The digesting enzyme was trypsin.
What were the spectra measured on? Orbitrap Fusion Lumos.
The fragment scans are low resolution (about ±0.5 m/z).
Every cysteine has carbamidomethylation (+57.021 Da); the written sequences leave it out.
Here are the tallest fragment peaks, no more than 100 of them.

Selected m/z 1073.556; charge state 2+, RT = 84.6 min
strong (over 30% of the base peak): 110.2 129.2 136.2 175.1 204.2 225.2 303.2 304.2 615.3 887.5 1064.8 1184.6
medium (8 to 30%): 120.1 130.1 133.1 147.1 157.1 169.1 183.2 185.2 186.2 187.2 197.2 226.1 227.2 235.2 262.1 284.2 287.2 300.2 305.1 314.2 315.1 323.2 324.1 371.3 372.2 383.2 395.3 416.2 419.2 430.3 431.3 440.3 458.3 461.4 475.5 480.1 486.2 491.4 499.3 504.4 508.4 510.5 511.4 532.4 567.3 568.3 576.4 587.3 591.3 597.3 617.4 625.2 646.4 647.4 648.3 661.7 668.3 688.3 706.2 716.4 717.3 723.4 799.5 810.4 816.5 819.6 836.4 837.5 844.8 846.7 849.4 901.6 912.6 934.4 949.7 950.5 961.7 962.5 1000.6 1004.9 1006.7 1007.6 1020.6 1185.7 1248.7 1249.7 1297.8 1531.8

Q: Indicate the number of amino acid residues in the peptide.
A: Number of residues: 19.

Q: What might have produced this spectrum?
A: HSFNEPHILAIAQAIAEER
Certainty: high

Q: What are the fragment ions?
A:
- 175.1: y(1)
- 304.2: y(2)
- 504.4: y(4)
- 617.4: y(5)
- 688.3: y(6)
- 816.5: y(7)
- 887.5: y(8)
- 1000.6: y(9)
- 1184.6: y(11)
- 1297.8: y(12)
- 1531.8: y(14)
- 961.7: y(17)++
- 225.2: b(2)
- 372.2: b(3)
- 486.2: b(4)
- 615.3: b(5)
- 849.4: b(7)
- 962.5: b(8)
- 157.1: y(1)-H2O
- 287.2: y(2)-NH3
- 416.2: y(3)-NH3
- 597.3: b(5)-H2O
- 197.2: a(2)
- 458.3: a(4)
- 587.3: a(5)
- 934.4: a(8)
- 1064.8: prec-H2O++
- 120.1: imm F
- 1185.7: y(11) 13C

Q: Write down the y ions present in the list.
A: y1, y2, y4, y5, y6, y7, y8, y9, y11, y12, y14 and y17.